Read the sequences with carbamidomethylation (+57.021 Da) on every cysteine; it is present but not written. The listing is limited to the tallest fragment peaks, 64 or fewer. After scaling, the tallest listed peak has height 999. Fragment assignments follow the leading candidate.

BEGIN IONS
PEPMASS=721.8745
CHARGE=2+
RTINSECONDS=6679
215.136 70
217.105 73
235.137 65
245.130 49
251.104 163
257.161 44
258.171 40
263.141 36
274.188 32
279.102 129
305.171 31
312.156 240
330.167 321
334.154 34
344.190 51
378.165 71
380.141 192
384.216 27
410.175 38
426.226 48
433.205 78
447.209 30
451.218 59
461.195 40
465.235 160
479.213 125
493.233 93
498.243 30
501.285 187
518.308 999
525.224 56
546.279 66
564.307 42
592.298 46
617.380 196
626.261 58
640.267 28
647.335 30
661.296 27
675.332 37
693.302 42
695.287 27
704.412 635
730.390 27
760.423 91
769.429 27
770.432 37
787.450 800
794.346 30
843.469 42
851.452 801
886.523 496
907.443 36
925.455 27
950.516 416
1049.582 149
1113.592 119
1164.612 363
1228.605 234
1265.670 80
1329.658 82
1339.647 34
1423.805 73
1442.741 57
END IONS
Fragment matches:
mz,ion
215.136,b2
245.130,internal PF
257.161,y2-NH3
263.141,internal YV
274.188,y2
312.156,b3-H2O
330.167,b3
344.190,y6-NH3++
378.165,internal DYV
410.175,internal YVM[+15.9949]
426.226,y7++
465.235,a4
479.213,internal TDYV
493.233,b4
501.285,y4-NH3
518.308,y4
564.307,a5
592.298,b5
617.380,y5
704.412,y6
787.450,y7-CH4SO
851.452,y7
886.523,y8-CH4SO
950.516,y8
1049.582,y9-CH4SO
1113.592,y9
1164.612,y10-CH4SO
1228.605,y10
1329.658,y11
1442.741,prec
Call: ITDYVM[+15.9949]SVPFVR
How sure: 99%
Calculated monoisotopic mass: 1441.7275 Da
Precursor error: +4.8 ppm
Share of listed intensity explained: 79%
Backbone bonds with an ion: 9 of 11
Measured neutral mass: 1441.734 Da

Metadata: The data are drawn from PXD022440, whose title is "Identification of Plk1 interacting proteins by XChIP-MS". Source species: Xenopus laevis. Sample conditions: material: chromatin immunoprecipitate from sperm nuclei replicated in egg extract; extract: formaldehyde cross-linked chromatin immunoprecipitation, in-gel tryptic digest. enzyme=trypsin. MS used: TripleTOF 4600.